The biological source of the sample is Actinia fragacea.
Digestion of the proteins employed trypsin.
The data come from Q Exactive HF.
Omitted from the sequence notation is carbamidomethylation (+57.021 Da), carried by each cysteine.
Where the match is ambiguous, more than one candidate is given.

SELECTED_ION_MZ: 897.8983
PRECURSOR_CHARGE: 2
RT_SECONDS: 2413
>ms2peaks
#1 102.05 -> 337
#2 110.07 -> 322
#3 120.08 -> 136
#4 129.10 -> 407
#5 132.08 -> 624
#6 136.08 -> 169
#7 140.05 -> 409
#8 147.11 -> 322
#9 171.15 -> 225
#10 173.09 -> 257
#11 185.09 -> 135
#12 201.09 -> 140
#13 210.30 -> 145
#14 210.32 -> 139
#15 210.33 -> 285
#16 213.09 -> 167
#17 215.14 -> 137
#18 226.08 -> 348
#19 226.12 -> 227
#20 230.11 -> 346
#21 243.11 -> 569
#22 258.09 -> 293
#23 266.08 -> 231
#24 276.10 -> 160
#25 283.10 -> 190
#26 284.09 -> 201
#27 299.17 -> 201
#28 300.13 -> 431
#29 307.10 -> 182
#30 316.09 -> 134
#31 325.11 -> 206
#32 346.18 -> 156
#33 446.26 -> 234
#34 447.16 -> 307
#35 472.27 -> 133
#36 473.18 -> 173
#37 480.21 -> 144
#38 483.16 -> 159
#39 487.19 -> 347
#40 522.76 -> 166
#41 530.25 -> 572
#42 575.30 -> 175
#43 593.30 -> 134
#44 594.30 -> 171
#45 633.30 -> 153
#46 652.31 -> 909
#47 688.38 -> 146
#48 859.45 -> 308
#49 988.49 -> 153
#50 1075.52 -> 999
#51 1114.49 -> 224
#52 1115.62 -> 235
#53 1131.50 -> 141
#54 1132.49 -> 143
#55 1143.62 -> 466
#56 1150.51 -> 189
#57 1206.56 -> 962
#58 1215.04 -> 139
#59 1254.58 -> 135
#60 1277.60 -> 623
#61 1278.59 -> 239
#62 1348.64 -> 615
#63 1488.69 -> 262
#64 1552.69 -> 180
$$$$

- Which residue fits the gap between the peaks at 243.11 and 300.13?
  The gap comes to 57.02. The residue that fits is glycine (G), residue mass 57.02.

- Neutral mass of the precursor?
  Neutral mass: 1793.782 Da; formula: (m/z − 1.00728) × 2.

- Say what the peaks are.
  147.11 y1+
446.26 y4+
575.30 y5+
688.38 y6+
859.45 y8+
988.49 y9+
1075.52 y10+
1206.56 y11+
1277.60 y12+
1348.64 y13+
1552.69 y15+
243.11 b2+
300.13 b3+
447.16 b4+
129.10 y1-H2O+
1488.69 y15-CH4SO+
226.08 b2-NH3+
283.10 b3-NH3+
276.10 internal-GM[Oxidation]A
102.05 imm(E)

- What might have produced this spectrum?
    NQGM[Oxidation]AAMSEGNLEDAIK (0.90)

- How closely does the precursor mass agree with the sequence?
  The error is -5.8 ppm, given a calculated m/z of 897.9035.